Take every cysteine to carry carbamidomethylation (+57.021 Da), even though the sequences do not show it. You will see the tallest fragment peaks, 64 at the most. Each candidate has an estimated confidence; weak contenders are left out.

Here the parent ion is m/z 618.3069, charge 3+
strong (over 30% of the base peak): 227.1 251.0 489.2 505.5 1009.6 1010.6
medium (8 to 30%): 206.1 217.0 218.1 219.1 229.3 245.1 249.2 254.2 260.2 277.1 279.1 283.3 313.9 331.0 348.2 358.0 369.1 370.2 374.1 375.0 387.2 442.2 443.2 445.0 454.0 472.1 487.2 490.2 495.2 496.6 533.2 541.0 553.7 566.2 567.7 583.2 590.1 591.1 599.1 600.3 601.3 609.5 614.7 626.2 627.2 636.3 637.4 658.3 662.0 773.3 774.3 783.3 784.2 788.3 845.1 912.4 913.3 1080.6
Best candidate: MFYLAM(+15.99)APEFFGTIAK
Match probability: 98%
Error: +2.7 ppm | Share of listed intensity explained: 45% | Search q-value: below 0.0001 | From protein: Glucose-6-phosphate 1-dehydrogenase (zwf, P54547) | Neutral mass: 1851.899 Da
Marked peaks: 218.1 = y2 +AK, 331.0 = y3 +I, 489.2 = y5 +GT, 245.1 = y5²⁺, 636.3 = y6 +F, 783.3 = y7 +F, 912.4 = y8 +E, 1009.6 = y9 +P, 505.5 = y9²⁺, 1080.6 = y10 +A, 541.0 = y10²⁺, 788.3 = y14²⁺, 279.1 = b2 +MF, 626.2 = b5 +YLA, 773.3 = b6 +M(+15.99), 600.3 = b10-H2O²⁺, 251.0 = a2, 490.2 = y5 iso1, 913.3 = y8 iso1, 1010.6 = y9 iso1

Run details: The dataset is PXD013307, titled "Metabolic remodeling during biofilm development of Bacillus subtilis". The sample analysed here came from Bacillus subtilis subsp. subtilis NCIB 3610 = ATCC 6051 = DSM 10. Sample details: strain: NCIB 3610; material: pellicle biofilm cells; time: 32 h. The digest was prepared with trypsin. Note that fragmentation was by HCD. Low-resolution MS/MS; allow 0.5 m/z on fragment masses.